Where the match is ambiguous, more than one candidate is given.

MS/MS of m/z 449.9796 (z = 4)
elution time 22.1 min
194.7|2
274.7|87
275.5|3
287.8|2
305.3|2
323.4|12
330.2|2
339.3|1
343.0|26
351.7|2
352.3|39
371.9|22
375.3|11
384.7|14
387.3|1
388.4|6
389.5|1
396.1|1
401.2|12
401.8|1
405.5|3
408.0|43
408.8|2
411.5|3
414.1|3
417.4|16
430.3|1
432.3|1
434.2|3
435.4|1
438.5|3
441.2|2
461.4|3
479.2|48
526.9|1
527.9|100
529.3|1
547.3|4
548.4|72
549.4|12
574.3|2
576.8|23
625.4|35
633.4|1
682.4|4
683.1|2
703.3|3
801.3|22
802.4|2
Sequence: (+304.21)-RYS(+79.97)PS(+79.97)PPPK(+304.21), 0.50; alternatively (+304.21)-RY(+79.97)S(+79.97)PSPPPK(+304.21), 0.30; alternatively (+304.21)-RY(+79.97)SPS(+79.97)PPPK(+304.21), 0.15
Same sequence; the site is what is uncertain.
Species: Mus musculus
Ion assignments (top candidate):
194.7|2 ?
274.7|87 y2++
275.5|3 ?
287.8|2 ?
305.3|2 ?
323.4|12 y3++
330.2|2 ?
339.3|1 ?
343.0|26 ?
351.7|2 ?
352.3|39 ?
371.9|22 y4++
375.3|11 ?
384.7|14 ?
387.3|1 ?
388.4|6 ?
389.5|1 ?
396.1|1 ?
401.2|12 ?
401.8|1 ?
405.5|3 ?
408.0|43 ?
408.8|2 ?
411.5|3 ?
414.1|3 ?
417.4|16 ?
430.3|1 ?
432.3|1 ?
434.2|3 y1-NH3
435.4|1 ?
438.5|3 ?
441.2|2 ?
461.4|3 b1
479.2|48 b5-H3PO4++
526.9|1 ?
527.9|100 b6-H3PO4++
529.3|1 ?
547.3|4 ?
548.4|72 y2
549.4|12 y2 M+1
574.3|2 ?
576.8|23 b6++ or b7-H3PO4++
625.4|35 b7++
633.4|1 ?
682.4|4 ?
683.1|2 ?
703.3|3 ?
801.3|22 ?
802.4|2 ?

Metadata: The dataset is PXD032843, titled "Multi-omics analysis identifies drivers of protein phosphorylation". Sampled organism(s): Mus musculus. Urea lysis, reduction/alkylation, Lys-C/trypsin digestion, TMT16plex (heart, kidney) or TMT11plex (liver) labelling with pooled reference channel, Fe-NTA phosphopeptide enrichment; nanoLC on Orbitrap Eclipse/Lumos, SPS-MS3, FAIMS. Conditions of this sample: strain: Collaborative Cross strains (mixed in multiplex); material: kidney; treatment: fasted 6 hours; extract: Fe-NTA phosphopeptide enrichment; multiplexed samples: male and female mice of 58 Collaborative Cross strains plus pooled reference. Enzyme used for proteolysis: trypsin. The technique used to fragment the peptides was CID. Fragments were measured at unit resolution, so match them within 0.5 m/z.